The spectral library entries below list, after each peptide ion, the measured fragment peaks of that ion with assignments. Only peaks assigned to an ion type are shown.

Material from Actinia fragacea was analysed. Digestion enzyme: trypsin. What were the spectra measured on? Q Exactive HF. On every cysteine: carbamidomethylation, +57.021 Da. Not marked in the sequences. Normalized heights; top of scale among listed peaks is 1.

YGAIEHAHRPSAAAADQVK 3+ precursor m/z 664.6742
  101.071  0.28 <immonium Q>
  110.071  0.29 <immonium H>
  129.102  0.95 <y1-H2O>
  130.086  0.49 <y1-NH3>
  136.075  0.57 <immonium Y>
  147.112  1.00 <y1>
  221.091  0.44 <b2>
  242.149  0.29 <GAI internal>
  246.180  0.35 <y2>
  292.127  0.55 <b3>
  374.238  0.20 <y3>
  567.626  0.17 <y16+++>
  610.317  0.33 <y18+++>
  625.830  0.15 <y12++>
  658.666  0.15 <p-H2O+++>
  661.348  0.54 <y13++>
  729.876  0.48 <y14++>
  742.348  0.15 <b7>
  752.367  0.17 <b15++>
  794.398  0.49 <y15++>
  809.884  0.75 <b16++>
  873.912  0.50 <b17++>
  874.414  0.66 <b17++ M+1>
  914.960  0.19 <y18++>
  957.489  0.22 <y10>
P(correct): 99%

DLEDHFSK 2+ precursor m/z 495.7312
  102.055  0.04 <immonium E>
  110.071  0.11 <immonium H>
  120.080  0.03 <immonium F>
  129.102  0.13 <y1-H2O>
  130.086  0.05 <y1-NH3>
  147.112  0.10 <y1>
  201.122  1.00 <a2>
  216.133  0.03 <y2-H2O>
  229.117  0.13 <b2>
  234.144  0.07 <y2>
  253.092  0.05 <DH internal>
  257.139  0.02 <HF-CO internal>
  285.133  0.06 <HF internal>
  364.123  0.06 <EDH-H2O internal>
  372.666  0.03 <y6-H2O++>
  381.211  0.10 <y3>
  382.133  0.12 <EDH internal>
  400.160  0.05 <DHF internal>
  438.214  0.07 <y7++>
  518.270  0.11 <y4>
  529.202  0.08 <EDHF internal>
  582.249  0.03 <a5>
  610.244  0.04 <b5>
  633.295  0.11 <y5>
  744.327  0.12 <y6-H2O>
  762.337  0.31 <y6>
P(correct): 99%